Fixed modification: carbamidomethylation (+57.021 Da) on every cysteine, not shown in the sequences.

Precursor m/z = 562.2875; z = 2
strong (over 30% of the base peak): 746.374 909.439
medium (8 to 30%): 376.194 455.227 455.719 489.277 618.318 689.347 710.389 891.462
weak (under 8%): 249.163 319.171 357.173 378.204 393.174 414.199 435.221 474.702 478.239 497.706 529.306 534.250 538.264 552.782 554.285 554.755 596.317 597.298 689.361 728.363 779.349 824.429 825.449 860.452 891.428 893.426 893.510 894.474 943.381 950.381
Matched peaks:
319.17: y3
357.17: internal ELGG
376.19: y4
378.20: b3
435.22: b4
455.23: y9^2+
489.28: y5
618.32: y6
689.36: y7
728.36: y8-H2O
746.37: y8
891.43: y9-H2O
909.44: y9
Proposed peptide: TLYGAELGGSR [99%]
PTMs: none
Elemental formula: C48H78N14O17
Calculated mass: 1122.5669 Da
Precursor error: -5.8 ppm
Cleavages seen: 7 of 10
Protein: TonB-dependent receptor (CCNA_03248, A0A0H3CB68)
Location: 536-546
Precursor neutral mass: 1122.560 Da
Cleavage: one end was not made by the enzyme

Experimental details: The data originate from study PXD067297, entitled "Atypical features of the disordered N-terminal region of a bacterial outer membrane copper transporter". The sample was obtained from Caulobacter vibrioides NA1000. Recorded for this sample: strain: NA1000; medium: PYE. Proteins were digested with trypsin. Which instrument? timsTOF Pro.